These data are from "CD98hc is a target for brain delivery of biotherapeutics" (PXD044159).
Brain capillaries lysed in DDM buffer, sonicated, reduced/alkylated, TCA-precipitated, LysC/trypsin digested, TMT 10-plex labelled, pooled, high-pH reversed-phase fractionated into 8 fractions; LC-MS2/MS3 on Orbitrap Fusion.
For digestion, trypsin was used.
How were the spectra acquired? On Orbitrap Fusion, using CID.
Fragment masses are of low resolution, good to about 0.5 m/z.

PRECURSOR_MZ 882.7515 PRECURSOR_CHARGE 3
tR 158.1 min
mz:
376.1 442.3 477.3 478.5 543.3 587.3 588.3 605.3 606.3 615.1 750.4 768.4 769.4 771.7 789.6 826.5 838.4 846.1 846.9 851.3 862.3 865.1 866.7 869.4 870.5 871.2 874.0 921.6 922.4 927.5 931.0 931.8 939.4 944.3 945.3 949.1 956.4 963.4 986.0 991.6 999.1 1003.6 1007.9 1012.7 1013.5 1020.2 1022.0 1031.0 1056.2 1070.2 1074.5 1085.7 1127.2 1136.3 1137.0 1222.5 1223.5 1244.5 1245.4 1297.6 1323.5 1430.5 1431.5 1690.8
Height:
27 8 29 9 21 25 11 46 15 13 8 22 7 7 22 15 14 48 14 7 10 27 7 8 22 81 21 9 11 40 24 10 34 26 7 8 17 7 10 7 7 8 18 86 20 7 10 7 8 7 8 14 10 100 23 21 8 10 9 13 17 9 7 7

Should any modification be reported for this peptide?
Yes. Mods: carbamidomethylation on C5, carbamidomethylation on C9 and a TMT 6/10/11-plex tag on K21.

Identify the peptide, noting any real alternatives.
FGSYC[Carbamidomethyl]PTTC[Carbamidomethyl]GIADFLSTYQTK[TMT6plex] (confidence 0.99)

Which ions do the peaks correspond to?
376.1 -> y1, 477.3 -> y2, 478.5 -> y2 isotope, 587.3 -> y3-H2O, 605.3 -> y3, 606.3 -> y3 isotope, 615.1 -> b5, 750.4 -> y4-H2O, 768.4 -> y4, 769.4 -> y4 isotope, 789.6 -> b14^2, 846.1 -> b15^2, 866.7 -> y13^2, 869.4 -> y5, 931.0 -> b17-H2O^2, 956.4 -> y6, 1012.7 -> b18-H2O^2, 1074.5 -> b9, 1085.7 -> b19^2, 1127.2 -> b20-H2O^2, 1136.3 -> b20^2, 1244.5 -> b11, 1245.4 -> b11 isotope, 1430.5 -> b13, 1431.5 -> b13 isotope, 1690.8 -> b15

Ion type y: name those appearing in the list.
y1, y2, y3, y4, y5, y6 and y13.